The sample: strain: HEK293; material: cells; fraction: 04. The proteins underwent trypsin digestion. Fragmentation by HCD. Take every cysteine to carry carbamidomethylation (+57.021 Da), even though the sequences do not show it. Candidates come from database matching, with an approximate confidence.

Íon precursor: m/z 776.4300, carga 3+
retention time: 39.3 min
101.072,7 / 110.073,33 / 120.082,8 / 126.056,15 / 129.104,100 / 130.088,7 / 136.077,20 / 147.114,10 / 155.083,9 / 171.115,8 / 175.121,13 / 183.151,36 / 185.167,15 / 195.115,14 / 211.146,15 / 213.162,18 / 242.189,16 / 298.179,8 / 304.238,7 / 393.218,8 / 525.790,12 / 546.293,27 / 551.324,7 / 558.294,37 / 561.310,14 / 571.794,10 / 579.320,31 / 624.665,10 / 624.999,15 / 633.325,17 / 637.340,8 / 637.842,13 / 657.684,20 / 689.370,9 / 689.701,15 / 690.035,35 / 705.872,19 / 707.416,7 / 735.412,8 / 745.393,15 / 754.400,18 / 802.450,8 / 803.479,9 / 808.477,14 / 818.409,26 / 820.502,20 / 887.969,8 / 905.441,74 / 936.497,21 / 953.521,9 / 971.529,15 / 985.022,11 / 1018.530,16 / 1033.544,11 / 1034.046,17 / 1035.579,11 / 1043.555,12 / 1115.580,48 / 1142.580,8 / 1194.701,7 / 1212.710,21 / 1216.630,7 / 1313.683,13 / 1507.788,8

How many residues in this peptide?
23 residues in total.

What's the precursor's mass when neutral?
That works out to 2326.268 Da: (m/z − 1.00728) × 3.

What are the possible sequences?
- LKPPPSSLPPPTPISGQSPSSQK | 0.99

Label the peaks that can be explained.
y1 = 147.11 | y5 = 546.29 | y6 = 633.33 | y8 = 818.41 | y9 = 905.44 | y10 = 1018.53 | y11 = 1115.58 | y11 2+ = 558.29 | y12 = 1216.63 | y13 = 1313.68 | y14 2+ = 705.87 | y15 = 1507.79 | y15 2+ = 754.40 | y21 2+ = 1043.56 | b2 = 242.19 | b7 = 707.42 | b8 = 820.50 | b12 = 1212.71 | y1-H2O = 129.10 | y1-NH3 = 130.09 | y15-H2O 2+ = 745.39 | b8-NH3 = 803.48 | b12-H2O = 1194.70 | int(SLP) = 298.18 | int(PPPT) = 393.22 | int(PPPSSL) = 579.32 | imm Q = 101.07

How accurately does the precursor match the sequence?
Calc. m/z 776.4250, error +6.4 ppm.

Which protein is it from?
Histone acetyltransferase KAT6B (KAT6B, Q8WYB5), residues 487 to 509.

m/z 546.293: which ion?
The peak at m/z 546.293 belongs to y5, i.e. the last 5 residues (PSSQK), charge 1+.

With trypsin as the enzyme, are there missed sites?
None present.